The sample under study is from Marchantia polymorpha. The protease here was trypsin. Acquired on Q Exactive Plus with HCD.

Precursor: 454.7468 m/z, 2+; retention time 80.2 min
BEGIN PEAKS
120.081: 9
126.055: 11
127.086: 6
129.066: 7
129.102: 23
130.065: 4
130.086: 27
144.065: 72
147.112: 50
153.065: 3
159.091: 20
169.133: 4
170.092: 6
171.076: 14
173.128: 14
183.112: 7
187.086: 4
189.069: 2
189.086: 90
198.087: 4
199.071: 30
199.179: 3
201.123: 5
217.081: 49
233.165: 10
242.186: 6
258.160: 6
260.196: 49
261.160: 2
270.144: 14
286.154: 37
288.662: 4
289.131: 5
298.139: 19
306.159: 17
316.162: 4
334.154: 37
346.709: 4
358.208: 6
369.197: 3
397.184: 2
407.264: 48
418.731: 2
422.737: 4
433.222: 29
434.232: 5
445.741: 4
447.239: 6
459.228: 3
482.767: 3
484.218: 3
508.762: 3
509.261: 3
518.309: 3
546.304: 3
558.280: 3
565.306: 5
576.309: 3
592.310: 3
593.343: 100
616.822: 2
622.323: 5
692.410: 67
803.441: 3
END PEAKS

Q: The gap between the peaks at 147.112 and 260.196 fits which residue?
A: Measured gap 113.084 versus residue mass 113.084: a match to leucine or isoleucine (L/I).

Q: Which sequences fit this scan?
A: DTVWFIK
Probability: 0.99
Other candidates: none

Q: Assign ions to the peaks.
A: immonium F = 120.081, y1-H2O = 129.102, y1-NH3 = 130.086, y1 = 147.112, immonium W = 159.091, internal TV-CO = 173.128, internal TV-H2O = 183.112, a2 = 189.086, b2-H2O = 199.071, internal TV = 201.123, b2 = 217.081, internal FI-CO = 233.165, y2-H2O = 242.186, internal VW-CO = 258.160, y2 = 260.196, internal FI = 261.160, internal VW = 286.154, y4-NH3++ = 288.662, b3-H2O = 298.139, internal WF-CO = 306.159, internal WF = 334.154, y5++ = 346.709, y3 = 407.264, internal VWF = 433.222, parent-H2O++ = 445.741, internal WFI = 447.239, b4-H2O = 484.218, internal VWFI = 546.304, y4 = 593.343, y5 = 692.410

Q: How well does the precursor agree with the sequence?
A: Theoretical m/z = 454.7475, thus error = -1.4 ppm.

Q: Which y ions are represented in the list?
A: y1, y2, y3, y4 and y5.

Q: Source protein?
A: Thioredoxin domain-containing protein (AXG93_1862s1200, A0A176W924), residues 39 to 45.

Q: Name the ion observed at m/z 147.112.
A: The peak at m/z 147.112 is assigned to y1, which represents the last residue (K), charge 1+.